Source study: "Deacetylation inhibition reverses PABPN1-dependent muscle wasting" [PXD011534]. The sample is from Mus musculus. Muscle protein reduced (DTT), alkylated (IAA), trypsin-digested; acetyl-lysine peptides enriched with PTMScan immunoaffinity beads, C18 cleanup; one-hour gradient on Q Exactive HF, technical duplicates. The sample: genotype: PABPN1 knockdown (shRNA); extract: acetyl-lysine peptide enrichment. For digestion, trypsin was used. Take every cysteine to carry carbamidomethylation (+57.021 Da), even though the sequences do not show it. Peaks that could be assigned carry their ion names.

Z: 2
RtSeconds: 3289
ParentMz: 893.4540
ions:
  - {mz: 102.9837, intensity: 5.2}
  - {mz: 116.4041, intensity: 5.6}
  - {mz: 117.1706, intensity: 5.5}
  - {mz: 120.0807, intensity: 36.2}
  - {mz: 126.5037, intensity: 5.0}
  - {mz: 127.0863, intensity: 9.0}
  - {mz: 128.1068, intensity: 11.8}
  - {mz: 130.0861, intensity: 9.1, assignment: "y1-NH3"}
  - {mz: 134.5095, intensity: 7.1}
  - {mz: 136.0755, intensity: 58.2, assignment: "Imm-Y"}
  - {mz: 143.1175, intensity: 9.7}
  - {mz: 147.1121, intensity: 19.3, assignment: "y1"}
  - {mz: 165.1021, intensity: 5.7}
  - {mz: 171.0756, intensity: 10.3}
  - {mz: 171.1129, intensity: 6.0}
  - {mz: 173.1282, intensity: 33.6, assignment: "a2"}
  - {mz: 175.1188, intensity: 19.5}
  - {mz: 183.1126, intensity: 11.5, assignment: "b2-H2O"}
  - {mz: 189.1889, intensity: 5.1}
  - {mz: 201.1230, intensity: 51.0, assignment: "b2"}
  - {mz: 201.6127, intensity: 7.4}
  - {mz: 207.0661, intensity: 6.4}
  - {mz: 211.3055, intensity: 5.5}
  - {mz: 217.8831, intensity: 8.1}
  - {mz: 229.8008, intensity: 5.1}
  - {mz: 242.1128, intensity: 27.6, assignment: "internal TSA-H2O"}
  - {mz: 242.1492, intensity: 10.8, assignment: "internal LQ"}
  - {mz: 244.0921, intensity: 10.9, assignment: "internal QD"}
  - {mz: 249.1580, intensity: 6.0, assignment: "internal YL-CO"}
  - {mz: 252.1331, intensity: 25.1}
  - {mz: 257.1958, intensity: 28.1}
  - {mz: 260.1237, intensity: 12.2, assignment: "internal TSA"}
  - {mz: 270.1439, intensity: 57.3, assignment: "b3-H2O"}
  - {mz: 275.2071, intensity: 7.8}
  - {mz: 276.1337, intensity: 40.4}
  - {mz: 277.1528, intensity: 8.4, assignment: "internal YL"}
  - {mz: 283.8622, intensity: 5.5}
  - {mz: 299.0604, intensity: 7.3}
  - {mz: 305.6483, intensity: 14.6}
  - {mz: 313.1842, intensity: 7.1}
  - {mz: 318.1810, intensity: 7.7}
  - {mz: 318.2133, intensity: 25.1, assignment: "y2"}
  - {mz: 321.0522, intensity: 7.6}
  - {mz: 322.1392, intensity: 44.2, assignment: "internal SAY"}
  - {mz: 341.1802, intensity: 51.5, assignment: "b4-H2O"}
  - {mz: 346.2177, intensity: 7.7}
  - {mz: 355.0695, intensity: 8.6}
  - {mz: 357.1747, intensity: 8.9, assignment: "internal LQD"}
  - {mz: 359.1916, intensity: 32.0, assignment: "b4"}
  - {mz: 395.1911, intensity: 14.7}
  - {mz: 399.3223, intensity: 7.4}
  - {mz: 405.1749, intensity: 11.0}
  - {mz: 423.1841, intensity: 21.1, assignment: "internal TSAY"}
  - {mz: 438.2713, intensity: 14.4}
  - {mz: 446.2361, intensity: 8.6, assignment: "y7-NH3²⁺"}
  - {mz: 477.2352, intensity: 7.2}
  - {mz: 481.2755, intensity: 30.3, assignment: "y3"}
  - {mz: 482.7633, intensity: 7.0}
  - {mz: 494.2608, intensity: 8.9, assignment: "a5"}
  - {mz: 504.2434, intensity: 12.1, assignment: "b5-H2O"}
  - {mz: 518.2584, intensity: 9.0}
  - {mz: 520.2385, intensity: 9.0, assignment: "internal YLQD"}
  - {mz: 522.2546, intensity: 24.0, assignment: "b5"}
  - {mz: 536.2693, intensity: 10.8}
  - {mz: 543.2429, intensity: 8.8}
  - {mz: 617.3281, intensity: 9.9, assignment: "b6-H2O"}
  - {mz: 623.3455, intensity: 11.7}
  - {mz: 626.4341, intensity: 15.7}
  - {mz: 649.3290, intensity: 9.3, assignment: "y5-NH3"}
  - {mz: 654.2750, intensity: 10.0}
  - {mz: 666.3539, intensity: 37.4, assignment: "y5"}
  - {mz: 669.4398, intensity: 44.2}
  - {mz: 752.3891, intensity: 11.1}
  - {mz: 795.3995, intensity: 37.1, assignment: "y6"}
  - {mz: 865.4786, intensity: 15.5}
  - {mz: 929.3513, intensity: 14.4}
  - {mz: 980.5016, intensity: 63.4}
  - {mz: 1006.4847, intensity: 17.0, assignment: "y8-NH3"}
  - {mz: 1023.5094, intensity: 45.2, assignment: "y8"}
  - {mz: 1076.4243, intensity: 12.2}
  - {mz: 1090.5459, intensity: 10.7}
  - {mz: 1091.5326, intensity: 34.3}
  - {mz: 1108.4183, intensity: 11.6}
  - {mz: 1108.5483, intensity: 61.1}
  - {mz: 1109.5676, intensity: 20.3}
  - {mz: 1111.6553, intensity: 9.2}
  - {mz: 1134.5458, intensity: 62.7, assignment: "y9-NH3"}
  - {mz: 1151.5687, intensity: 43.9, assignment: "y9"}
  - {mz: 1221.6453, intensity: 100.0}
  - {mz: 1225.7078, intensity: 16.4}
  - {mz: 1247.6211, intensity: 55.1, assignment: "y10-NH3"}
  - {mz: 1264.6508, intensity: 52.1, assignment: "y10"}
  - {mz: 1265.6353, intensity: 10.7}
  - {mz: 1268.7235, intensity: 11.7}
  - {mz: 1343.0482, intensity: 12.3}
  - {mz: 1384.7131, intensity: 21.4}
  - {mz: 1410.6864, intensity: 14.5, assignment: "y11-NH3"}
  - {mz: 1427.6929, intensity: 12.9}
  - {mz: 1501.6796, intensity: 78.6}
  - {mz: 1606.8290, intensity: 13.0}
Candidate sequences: {"VTSAYLQDIENAYK[Carbamyl]K": "90%"}
Theoretical neutral mass: 1784.8945 Da
Cleavages seen: 10 of 14
Precursor neutral mass: 1784.893 Da